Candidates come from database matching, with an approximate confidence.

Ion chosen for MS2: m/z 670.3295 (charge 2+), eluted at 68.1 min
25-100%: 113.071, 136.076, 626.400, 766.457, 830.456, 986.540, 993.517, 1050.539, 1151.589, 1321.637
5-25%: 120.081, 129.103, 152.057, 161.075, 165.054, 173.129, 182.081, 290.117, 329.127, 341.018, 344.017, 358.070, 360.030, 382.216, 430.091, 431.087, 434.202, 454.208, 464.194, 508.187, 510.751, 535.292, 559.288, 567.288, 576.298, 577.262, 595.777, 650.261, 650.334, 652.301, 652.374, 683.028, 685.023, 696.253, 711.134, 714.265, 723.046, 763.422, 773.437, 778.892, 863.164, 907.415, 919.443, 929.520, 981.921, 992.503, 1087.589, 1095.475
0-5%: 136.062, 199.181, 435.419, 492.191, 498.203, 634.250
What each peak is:
- 626.400: y5
- 773.437: y6
- 830.456: y7
- 993.517: y8
- 1050.539: y9
- 1151.589: y10
- 576.298: y10^2
- 290.117: b3
- 714.265: b7
- 1095.475: b10
- 766.457: y7-CH4SO
- 929.520: y8-CH4SO
- 986.540: y9-CH4SO
- 1087.589: y10-CH4SO
- 567.288: y10-H2O^2
- 329.127: b4-H2O
- 492.191: b5-H2O
- 650.261: b7-CH4SO
- 696.253: b7-H2O
- 595.777: b11-H2O^2
- 161.075: a2
- 136.076: immonium Y
Candidates, best first:
  GMTGYGM(+15.99)PRQIL: very strong
PTMs: oxidation on M7 | Molecular formula: C57H94N16O17S2 | Monoisotopic mass: 1338.6424 Da | Backbone bonds with an ion: 7 of 11 | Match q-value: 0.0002 | Protein's organism: Homo sapiens

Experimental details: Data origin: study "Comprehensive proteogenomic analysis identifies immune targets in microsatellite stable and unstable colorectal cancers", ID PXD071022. Sample from Homo sapiens. Recorded for this sample: material: primary tumor tissue (colon); clinical group: colorectal signet ring cell carcinoma; extract: HLA class I peptides (W6/32 immunoprecipitation). No protease step here; the peptides were measured undigested. Acquisition instrument: Orbitrap Ascend.